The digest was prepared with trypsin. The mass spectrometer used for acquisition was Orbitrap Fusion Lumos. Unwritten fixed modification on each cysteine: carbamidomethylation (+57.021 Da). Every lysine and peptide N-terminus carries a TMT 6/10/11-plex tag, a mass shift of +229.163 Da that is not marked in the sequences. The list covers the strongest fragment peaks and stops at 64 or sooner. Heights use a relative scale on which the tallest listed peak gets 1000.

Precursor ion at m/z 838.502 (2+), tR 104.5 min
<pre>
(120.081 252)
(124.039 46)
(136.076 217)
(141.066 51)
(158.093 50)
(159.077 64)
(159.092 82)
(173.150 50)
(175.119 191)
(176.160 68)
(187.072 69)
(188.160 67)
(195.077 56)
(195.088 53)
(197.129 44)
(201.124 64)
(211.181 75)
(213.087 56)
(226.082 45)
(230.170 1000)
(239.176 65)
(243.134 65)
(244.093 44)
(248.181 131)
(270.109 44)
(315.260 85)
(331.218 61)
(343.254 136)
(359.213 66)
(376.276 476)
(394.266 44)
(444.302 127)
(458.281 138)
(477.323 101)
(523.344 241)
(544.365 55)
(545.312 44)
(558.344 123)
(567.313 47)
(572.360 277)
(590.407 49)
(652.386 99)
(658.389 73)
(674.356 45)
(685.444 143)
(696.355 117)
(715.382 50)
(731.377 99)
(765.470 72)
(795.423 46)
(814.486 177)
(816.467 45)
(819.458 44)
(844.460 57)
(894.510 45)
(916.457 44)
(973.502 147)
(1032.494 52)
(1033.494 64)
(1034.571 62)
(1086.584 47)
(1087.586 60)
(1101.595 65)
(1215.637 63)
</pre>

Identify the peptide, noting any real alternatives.
LDSEGIELITK (prob. 99%)

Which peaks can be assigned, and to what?
* 230.170 = whole tag
* 315.260 = a1
* 343.254 = b1
* 376.276 = y1
* 458.281 = b2
* 477.323 = y2
* 545.312 = b3
* 590.407 = y3
* 674.356 = b4
* 731.377 = b5
* 816.467 = a6
* 844.460 = b6
* 973.502 = b7
* 1086.584 = b8
* 1087.586 = b8 iso1

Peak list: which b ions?
b1, b2, b3, b4, b5, b6, b7 and b8.

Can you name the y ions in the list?
y1, y2 and y3.

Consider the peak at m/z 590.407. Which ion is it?
At m/z 590.407: y3, corresponding to the last 3 residues (ITK), charge 1+.